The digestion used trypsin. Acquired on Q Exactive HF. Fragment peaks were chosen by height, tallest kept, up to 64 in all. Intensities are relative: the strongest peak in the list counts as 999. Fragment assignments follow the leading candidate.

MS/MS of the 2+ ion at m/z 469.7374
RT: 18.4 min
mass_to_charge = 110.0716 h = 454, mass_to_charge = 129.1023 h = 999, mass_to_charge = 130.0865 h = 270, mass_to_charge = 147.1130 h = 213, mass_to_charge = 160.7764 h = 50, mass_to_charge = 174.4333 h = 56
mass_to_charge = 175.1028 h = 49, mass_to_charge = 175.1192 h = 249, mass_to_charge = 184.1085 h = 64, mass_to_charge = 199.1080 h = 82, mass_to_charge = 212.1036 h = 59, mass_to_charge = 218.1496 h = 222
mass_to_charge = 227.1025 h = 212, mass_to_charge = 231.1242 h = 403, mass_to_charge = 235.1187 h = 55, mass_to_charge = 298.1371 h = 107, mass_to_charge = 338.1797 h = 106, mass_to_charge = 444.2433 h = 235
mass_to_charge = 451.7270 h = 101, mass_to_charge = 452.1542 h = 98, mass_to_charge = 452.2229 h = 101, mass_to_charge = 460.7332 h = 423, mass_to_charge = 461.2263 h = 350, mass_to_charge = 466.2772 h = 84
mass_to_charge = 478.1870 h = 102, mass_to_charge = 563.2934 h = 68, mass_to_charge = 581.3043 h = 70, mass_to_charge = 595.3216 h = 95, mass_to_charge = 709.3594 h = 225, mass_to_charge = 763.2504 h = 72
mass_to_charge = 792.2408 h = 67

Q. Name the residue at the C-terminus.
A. That is arginine (R).

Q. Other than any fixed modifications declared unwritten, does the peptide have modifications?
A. None.

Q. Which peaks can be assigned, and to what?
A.
175.1192 → y1
338.1797 → y2
466.2772 → y3
595.3216 → y4
709.3594 → y5
212.1036 → b2-18
460.7332 → parent-18^2
461.2263 → parent-17^2

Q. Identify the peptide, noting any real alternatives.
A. QTNEKYR
ID confidence: 0.99